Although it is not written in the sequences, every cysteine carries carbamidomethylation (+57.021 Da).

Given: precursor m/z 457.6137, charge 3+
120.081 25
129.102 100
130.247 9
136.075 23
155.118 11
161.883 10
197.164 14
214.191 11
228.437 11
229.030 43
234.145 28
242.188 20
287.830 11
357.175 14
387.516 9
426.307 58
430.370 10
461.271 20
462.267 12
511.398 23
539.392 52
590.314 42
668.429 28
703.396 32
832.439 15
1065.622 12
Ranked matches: {"KILAIELENLKS": "99%"}
Modified residues: none
Precursor error: +0.9 ppm
From protein: Shootin-1 (SHTN1, A0MZ66)
Protein positions: 159-170
Organism: Homo sapiens
Precursor neutral mass: 1369.819 Da
Order taken from the database: K1-I2, L3-A4, N9-L10, K11-S12
Fragment assignments:
- 214.191: a2
- 234.145: y2
- 242.188: b2
- 357.175: LEN internal
- 426.307: b4
- 461.271: y4
- 511.398: a5
- 539.392: b5
- 590.314: y5
- 668.429: b6
- 703.396: y6
- 832.439: y7

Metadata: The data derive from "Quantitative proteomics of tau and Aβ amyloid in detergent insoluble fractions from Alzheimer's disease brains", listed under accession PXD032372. The sample was obtained from Homo sapiens. The sample: material: frontal cortex; clinical group: Alzheimer's disease. Proteins were cut into peptides with Lys-N. Instrument: Orbitrap Eclipse (fragmentation by HCD).